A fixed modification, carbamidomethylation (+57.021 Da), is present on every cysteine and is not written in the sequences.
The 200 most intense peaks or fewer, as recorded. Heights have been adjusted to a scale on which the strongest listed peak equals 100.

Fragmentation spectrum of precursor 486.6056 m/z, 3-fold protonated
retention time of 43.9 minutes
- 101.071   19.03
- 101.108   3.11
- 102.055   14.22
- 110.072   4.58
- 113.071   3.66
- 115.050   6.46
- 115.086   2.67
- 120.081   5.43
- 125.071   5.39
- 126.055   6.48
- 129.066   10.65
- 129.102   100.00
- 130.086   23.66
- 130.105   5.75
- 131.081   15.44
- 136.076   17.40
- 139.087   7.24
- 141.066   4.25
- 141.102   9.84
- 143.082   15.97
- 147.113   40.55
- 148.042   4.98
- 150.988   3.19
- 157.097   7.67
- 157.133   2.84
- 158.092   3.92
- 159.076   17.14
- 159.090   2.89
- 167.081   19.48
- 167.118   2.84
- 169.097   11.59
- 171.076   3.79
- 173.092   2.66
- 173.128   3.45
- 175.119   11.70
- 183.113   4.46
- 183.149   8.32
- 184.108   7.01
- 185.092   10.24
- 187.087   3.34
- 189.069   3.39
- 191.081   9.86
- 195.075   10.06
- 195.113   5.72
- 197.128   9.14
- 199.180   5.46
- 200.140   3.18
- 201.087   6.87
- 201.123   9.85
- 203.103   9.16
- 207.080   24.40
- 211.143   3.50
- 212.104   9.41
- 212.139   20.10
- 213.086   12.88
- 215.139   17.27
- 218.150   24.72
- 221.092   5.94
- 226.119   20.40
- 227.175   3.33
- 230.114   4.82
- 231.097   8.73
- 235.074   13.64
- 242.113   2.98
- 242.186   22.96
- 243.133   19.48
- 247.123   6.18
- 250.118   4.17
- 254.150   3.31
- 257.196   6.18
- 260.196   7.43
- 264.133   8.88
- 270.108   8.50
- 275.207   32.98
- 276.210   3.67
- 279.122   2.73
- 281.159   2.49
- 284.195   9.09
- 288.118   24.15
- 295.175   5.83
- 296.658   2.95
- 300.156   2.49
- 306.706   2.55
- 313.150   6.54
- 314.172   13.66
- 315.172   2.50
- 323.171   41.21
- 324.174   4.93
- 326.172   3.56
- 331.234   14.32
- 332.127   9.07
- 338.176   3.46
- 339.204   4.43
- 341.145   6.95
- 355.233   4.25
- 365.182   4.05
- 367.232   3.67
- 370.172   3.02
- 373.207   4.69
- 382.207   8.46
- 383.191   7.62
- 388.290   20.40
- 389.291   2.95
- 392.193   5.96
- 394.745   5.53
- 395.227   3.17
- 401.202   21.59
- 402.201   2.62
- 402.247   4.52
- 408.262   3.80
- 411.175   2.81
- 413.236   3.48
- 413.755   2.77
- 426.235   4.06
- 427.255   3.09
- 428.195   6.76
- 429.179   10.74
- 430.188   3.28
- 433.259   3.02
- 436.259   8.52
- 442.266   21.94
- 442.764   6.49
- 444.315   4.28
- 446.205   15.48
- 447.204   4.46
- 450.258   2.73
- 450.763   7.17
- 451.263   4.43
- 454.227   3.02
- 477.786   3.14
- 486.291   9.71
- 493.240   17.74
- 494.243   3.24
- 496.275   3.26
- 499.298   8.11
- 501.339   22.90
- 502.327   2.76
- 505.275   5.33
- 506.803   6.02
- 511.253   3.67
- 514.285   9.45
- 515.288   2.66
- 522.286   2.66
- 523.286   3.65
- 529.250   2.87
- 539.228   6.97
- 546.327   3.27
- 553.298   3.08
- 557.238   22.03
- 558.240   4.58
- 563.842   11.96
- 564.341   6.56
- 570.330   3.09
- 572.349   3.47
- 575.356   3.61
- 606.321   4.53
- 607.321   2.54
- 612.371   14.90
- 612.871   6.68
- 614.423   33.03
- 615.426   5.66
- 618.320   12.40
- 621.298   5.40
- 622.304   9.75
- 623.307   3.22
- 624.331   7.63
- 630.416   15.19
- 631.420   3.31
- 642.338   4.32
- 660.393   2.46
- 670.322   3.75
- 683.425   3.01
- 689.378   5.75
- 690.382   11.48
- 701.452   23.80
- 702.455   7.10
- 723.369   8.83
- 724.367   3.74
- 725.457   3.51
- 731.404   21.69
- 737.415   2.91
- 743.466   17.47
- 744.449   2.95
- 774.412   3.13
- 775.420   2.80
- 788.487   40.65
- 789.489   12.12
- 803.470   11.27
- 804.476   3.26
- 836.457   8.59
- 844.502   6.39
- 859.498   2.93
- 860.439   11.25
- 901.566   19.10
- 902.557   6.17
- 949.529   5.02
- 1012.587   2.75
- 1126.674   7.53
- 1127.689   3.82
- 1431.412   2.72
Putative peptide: M(diox)APPQISAEILKK
Match probability: 0.90
Modifications: dioxidation on M1
Formula: C64H112N16O20S
Calculated mass: 1456.7960 Da
Backbone bonds with an ion: 10 of 12
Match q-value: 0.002
Observed mass: 1456.795 Da
Order not shown by the fragments: M1-A2, E9-I10
Ion assignments: 101.071 imm Q | 101.108 imm K | 102.055 imm E | 129.102 y1-H2O | 130.086 y1-NH3 | 130.105 y1-H2O isotope | 147.113 y1 | 207.080 a2 | 235.074 b2 | 257.196 y2-H2O | 270.108 int. SAE-H2O | 275.207 y2 | 276.210 y2 isotope | 288.118 int. SAE | 306.706 y5-H2O^2 | 314.172 int. AEI | 315.172 int. AEI isotope | 323.171 int. PPQ | 324.174 int. PPQ isotope | 332.127 b3 | 339.204 int. PQI | 388.290 y3 | 389.291 y3 isotope | 394.745 y7^2 | 401.202 int. ISAE | 426.235 int. PQIS | 427.255 int. AEIL | 429.179 b4 | 506.803 y9-NH3^2 | 523.286 int. PPQIS | 539.228 b5-H2O | 557.238 b5 | 558.240 b5 isotope | 563.842 y10^2 | 564.341 y10^2 isotope | 612.371 y11^2 | 612.871 y11^2 isotope | 630.416 y5 | 631.420 y5 isotope | 670.322 b6 | 701.452 y6 | 702.455 y6 isotope | 788.487 y7 | 789.489 y7 isotope | 901.566 y8 | 1126.674 y10

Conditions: Proteins were cut into peptides with trypsin. Measured on Q Exactive (HCD).